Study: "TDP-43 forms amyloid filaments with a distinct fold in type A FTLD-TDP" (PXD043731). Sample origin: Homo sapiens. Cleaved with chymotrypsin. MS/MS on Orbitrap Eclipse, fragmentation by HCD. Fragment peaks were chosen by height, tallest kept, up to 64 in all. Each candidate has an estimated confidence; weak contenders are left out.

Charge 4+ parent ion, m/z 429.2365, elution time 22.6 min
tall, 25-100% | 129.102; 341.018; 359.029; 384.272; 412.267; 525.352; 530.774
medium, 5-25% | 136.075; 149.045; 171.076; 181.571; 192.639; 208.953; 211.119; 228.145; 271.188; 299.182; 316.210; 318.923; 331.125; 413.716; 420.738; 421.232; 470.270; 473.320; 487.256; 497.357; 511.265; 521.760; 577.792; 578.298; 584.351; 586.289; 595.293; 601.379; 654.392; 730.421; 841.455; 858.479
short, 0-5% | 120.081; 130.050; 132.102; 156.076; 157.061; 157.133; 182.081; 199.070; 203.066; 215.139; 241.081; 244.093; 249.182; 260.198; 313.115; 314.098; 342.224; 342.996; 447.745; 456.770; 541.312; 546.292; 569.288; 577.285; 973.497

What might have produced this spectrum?
ARAIIESDQEQGRKL
Certainty: high

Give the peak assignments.
- 132.102: y1
- 203.066: internal-SD
- 211.119: b2-NH3
- 228.145: b2
- 244.093: internal-DQ
- 260.198: y2
- 271.188: a3
- 299.182: b3
- 313.115: internal-SDQ-H2O
- 331.125: internal-SDQ
- 342.224: internal-GRK
- 384.272: a4
- 412.267: b4
- 420.738: y7-H2O^2+
- 421.232: y7-NH3^2+
- 473.320: y4
- 487.256: y8^2+
- 497.357: a5
- 525.352: b5
- 530.774: y9^2+
- 584.351: y5-NH3
- 586.289: y10-H2O^2+
- 595.293: y10^2+
- 601.379: y5
- 654.392: b6
- 730.421: y6
- 841.455: y7-NH3
- 858.479: y7
- 973.497: y8

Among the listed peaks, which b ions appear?
b2, b3, b4, b5 and b6.

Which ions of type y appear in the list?
y1, y2, y4, y5, y6, y7, y8, y9 and y10.